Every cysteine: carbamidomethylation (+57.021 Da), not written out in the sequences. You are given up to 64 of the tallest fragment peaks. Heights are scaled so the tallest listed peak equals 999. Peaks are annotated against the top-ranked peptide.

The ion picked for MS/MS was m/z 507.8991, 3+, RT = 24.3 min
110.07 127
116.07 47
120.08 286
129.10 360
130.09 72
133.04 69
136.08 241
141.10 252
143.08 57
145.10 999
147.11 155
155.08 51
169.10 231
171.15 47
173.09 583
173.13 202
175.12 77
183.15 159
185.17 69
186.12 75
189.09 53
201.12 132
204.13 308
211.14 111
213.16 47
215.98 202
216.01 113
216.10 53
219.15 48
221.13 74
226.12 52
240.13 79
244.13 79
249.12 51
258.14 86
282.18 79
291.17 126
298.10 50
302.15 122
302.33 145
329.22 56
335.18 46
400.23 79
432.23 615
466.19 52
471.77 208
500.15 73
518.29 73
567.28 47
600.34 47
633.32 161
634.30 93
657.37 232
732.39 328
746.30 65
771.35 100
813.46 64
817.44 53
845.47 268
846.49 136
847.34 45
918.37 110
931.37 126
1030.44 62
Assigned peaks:
m/z 147.11: y1 +K
m/z 204.13: y2 +G
m/z 335.18: y3 +M
m/z 432.23: y4 +P
m/z 771.35: y7 +HSD
m/z 466.19: y8^2 +C
m/z 1030.44: y9 +V
m/z 173.09: b2 +TA
m/z 244.13: b3 +A
m/z 129.10: y1-18
m/z 130.09: y1-17
m/z 186.12: y2-18
m/z 155.08: b2-18
m/z 226.12: b3-18
m/z 145.10: a2
m/z 143.08: internal AA
m/z 221.13: internal TF-28
m/z 249.12: internal TF
m/z 298.10: internal CH
m/z 500.15: internal CHSD
m/z 110.07: H immonium
m/z 120.08: F immonium
m/z 133.04: C(cam) immonium
Proposed sequence: TAATFVCHSDPMGK
Match probability: 0.99
Modifications: only the fixed ones
Calculated mass: 1520.6752 Da
Intensity explained: 47%
Bond coverage: 9 of 13
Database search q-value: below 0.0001
Protein match: START domain-containing protein (QR46_2414, A0A132NU60)
Protein's organism: Giardia duodenalis
Neutral mass: 1520.675 Da
Stretches of unproven order: T1-A2, T4-F5, H8-D10

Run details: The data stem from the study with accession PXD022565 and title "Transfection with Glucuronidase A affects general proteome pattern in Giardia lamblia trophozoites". The biological material was derived from Giardia duodenalis assemblage B. Trophozoite pellets lysed in 8 M urea, reduced, alkylated, acetone precipitated, trypsin digested; 500 ng injected in triplicate on EASY-nLC 1000 C18 60 min gradient, Q Exactive HF, top-15 data-dependent acquisition. Sample details: strain: WBC6; material: trophozoites; genotype: wild type (untransfected); medium: modified TYI-S-33. Proteins were digested with trypsin. Fragment spectra were generated by HCD and measured on Q Exactive HF.